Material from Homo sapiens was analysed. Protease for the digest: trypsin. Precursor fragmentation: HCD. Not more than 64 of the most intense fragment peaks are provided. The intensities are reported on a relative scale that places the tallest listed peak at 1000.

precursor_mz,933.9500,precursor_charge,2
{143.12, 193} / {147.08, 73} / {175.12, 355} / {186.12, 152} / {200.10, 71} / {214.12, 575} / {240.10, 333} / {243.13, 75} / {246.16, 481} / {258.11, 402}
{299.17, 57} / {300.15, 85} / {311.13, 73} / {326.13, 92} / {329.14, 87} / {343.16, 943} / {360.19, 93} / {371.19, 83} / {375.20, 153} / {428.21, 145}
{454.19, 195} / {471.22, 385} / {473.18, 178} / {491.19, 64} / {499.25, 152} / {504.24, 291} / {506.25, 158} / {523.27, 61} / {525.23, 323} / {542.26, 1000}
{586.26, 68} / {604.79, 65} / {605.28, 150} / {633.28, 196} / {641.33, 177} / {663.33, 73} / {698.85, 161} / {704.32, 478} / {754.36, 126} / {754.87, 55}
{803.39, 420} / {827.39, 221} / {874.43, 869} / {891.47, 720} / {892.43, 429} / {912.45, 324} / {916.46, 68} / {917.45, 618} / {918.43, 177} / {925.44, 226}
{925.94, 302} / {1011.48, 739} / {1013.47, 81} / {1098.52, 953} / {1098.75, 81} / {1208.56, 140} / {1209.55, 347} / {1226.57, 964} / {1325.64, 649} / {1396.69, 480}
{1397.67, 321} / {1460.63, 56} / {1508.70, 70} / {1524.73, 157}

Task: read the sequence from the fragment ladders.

From precursor m/z 933.9500 and charge 2+, the neutral mass comes to 1865.885 Da.

y ions in order from the C-terminus, measured from water plus a proton (19.018):
y1 175.12: +156.10 = R
y2 246.16: +71.04 = A
y3 375.20: +129.04 = E
y4 504.24: +129.04 = E
y5 633.28: +129.04 = E
y6 704.32: +71.04 = A
y7 803.39: +99.07 = V
y8 874.43: +71.04 = A
y9 1011.48: +137.05 = H
y10 1098.52: +87.04 = S
y11 1226.57: +128.05 = Q
y12 1325.64: +99.07 = V
y13 1396.69: +71.05 = A
The whole peptide (MH+) lies 470.20 above the last y ion, matching an open gap

b ladder, starting at 1.007 for a proton, read from the N-terminus:
b2 214.12: +213.11 = a gap that may be G + R, or N + V (this step gives no order)
b3 343.16: +129.04 = E
b4 471.22: +128.06 = Q
b5 542.26: +71.04 = A
b6 641.33: +99.07 = V

So far the sequence reads (213.11 Da)EQAVQSHAVAEEEAR, with masses in place of the unread parts.

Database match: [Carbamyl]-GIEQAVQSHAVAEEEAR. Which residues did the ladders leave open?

[Carbamyl]-GI weighs 213.111, for the gap of 213.11.
Peptide mass: 1865.887 Da (calculated).

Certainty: high, 99%
Fragment matches: y1 175.12 | y2 246.16 | y3 375.20 | y4 504.24 | y5 633.28 | y6 704.32 | y7 803.39 | y8 874.43 | y9 1011.48 | y9(2+) 506.25 | y10 1098.52 | y11 1226.57 | y12 1325.64 | y12(2+) 663.33 | y13 1396.69 | y13(2+) 698.85 | y14 1524.73 | y15(2+) 827.39 | b2 214.12 | b3 343.16 | b4 471.22 | b5 542.26 | b6 641.33 | y11-H2O 1208.56 | y11-NH3 1209.55 | y11-H2O(2+) 604.79 | y11-NH3(2+) 605.28 | y14-NH3(2+) 754.36 | b4-NH3 454.19 | b5-NH3 525.23 | a2 186.12 | precursor-NH3(2+) 925.44 | QA internal 200.10 | EQ-H2O internal 240.10 | IE internal 243.13 | EQ internal 258.11 | QAV internal 299.17 | VAE internal 300.15 | EQA-H2O internal 311.13 | EQA internal 329.14 | IEQ internal 371.19 | EQAV internal 428.21 | precursor-NH3(2+) iso1 925.94